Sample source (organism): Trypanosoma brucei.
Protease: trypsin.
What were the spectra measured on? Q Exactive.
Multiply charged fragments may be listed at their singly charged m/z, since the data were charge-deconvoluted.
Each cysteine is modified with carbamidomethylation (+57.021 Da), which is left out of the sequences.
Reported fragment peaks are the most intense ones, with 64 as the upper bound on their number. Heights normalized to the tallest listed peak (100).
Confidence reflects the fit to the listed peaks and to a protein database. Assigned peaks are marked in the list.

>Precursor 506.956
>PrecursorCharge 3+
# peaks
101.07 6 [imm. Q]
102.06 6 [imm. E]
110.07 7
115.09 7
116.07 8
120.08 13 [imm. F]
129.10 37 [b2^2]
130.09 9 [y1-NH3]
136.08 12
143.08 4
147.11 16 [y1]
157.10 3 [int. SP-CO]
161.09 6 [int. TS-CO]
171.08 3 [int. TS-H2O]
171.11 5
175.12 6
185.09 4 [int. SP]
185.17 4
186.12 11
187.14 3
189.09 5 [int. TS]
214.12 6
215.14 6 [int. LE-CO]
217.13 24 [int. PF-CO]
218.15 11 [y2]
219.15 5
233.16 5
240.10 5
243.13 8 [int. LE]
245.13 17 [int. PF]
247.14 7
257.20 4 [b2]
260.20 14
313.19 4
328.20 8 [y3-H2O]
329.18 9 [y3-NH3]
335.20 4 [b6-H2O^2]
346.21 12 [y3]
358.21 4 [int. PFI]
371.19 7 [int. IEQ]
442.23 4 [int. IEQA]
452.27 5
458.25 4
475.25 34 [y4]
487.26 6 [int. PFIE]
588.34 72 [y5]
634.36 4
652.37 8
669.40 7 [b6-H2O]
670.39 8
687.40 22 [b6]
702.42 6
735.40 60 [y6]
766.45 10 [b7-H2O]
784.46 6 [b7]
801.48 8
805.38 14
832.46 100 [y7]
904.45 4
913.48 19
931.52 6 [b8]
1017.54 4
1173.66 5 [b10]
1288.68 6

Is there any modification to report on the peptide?
No modification to report.

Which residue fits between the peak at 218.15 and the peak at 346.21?
That is a gap of 128.06, so it matches glutamine (Q) (residue mass 128.06).

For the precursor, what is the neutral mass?
By the relation M = (m/z − 1.00728) × 3, M is 1517.846 Da.

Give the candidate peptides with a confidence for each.
KKLETSPFIEQAK
Certainty: 0.99

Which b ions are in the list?
b2, b6, b7, b8 and b10.

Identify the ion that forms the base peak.
The signal at m/z 832.46 is annotated y7: the last 7 residues (PFIEQAK), charge 1+.